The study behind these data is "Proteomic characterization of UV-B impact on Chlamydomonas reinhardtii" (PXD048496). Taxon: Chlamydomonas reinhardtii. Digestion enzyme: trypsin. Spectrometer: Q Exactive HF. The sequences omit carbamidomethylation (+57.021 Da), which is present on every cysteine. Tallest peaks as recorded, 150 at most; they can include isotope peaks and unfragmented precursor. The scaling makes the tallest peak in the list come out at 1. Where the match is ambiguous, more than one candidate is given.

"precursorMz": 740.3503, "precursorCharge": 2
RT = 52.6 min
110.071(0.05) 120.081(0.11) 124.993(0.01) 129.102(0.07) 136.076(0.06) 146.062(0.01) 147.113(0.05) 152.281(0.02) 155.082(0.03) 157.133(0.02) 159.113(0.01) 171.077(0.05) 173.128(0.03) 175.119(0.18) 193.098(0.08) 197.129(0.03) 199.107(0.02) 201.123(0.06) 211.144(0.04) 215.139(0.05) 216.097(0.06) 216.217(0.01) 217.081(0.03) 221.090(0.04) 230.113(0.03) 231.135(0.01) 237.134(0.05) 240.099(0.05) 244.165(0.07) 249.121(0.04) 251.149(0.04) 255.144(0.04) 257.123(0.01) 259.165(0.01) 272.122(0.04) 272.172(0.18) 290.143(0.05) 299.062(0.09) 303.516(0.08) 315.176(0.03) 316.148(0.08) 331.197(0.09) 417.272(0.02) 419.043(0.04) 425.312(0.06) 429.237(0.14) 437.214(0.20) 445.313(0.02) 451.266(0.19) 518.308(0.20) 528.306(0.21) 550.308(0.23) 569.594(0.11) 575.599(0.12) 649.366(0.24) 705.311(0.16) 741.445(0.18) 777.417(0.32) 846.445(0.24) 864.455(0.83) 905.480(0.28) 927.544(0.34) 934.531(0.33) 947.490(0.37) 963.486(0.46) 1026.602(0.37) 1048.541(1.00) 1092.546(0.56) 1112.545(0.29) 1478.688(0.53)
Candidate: GYFTM[Oxidation]SQVLFDR (prob. 0.99)
Matched intensity: 42%; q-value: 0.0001; Species: Chlamydomonas reinhardtii; Stretches of unproven order: G1-Y2, T4-M5
Assignments:
  175.119 y1
  290.143 y2
  437.214 y3
  550.308 y4
  649.366 y5
  777.417 y6
  864.455 y7
  1112.545 y9
  221.090 b2
  846.445 y7-H2O
  947.490 y8-CH4SO
  1048.541 y9-CH4SO
  193.098 a2
  120.081 imm F
  136.076 imm Y